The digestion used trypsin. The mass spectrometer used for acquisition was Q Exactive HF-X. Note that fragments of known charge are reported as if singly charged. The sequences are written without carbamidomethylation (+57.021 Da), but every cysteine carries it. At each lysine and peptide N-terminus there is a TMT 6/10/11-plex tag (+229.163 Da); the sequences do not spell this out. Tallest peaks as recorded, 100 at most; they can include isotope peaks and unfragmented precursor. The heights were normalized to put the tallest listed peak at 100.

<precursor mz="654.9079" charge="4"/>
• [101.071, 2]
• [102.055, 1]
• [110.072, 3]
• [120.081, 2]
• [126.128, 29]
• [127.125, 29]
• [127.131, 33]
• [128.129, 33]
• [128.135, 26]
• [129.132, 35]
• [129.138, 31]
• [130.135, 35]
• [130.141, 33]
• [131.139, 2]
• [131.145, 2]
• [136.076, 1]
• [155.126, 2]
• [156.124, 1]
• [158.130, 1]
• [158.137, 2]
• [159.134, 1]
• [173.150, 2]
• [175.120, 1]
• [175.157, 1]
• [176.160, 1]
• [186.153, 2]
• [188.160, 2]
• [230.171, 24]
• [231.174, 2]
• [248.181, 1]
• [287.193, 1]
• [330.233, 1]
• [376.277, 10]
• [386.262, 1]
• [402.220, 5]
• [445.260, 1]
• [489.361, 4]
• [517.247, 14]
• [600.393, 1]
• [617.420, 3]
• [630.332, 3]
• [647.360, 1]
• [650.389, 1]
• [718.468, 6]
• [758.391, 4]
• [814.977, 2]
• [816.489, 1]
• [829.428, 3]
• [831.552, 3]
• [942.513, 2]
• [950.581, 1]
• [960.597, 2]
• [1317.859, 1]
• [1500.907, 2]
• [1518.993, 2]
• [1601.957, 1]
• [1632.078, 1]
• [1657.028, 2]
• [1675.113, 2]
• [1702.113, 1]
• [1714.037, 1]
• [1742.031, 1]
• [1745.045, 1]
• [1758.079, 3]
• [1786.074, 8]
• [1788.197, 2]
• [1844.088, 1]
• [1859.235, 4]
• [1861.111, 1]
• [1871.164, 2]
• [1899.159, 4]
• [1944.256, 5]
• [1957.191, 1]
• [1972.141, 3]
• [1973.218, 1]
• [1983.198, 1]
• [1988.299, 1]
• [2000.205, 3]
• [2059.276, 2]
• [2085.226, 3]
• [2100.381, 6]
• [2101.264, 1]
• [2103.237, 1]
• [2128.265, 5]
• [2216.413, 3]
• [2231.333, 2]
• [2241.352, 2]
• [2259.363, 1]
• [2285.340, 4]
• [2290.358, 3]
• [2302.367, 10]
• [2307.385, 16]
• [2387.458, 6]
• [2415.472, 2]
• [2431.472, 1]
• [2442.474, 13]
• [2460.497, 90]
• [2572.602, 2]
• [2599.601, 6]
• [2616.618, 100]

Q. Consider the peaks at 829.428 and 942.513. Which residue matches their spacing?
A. Subtraction gives 113.085, which matches the residue mass of leucine or isoleucine (L/I) (113.084).

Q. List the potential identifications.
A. GDDLQAIKKELTQIK
Chance of being right: 99%

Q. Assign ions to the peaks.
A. 101.071 immonium Q | 102.055 immonium E | 126.128 reporter ion | 127.125 reporter ion | 127.131 reporter ion | 128.129 reporter ion | 128.135 reporter ion | 129.132 reporter ion | 129.138 reporter ion | 130.135 reporter ion | 130.141 reporter ion | 131.139 reporter ion | 131.145 reporter ion | 230.171 cleaved tag | 231.174 cleaved tag M+1 | 287.193 b1+ | 376.277 y1+ | 402.220 b2+ | 489.361 y2+ | 517.247 b3+ | 600.393 y3-NH3+ | 617.420 y3+ | 630.332 b4+ | 650.389 b8++ | 718.468 y4+ | 758.391 b5+ | 829.428 b6+ | 831.552 y5+ | 942.513 b7+ | 960.597 y6+ | 1317.859 y7+ | 1657.028 b9+ | 1675.113 y8+ | 1758.079 a10+ | 1786.074 b10+ | 1788.197 y9+ | 1859.235 y10+ | 1871.164 a11+ | 1899.159 b11+ | 2000.205 b12+ | 2100.381 y12+ | 2128.265 b13+ | 2241.352 b14+ | 2616.618 parent+

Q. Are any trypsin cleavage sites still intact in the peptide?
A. Yes, 2; the enzyme did not cut after K8 and K9.

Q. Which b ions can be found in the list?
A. b1, b2, b3, b4, b5, b6, b7, b8, b9, b10, b11, b12, b13 and b14.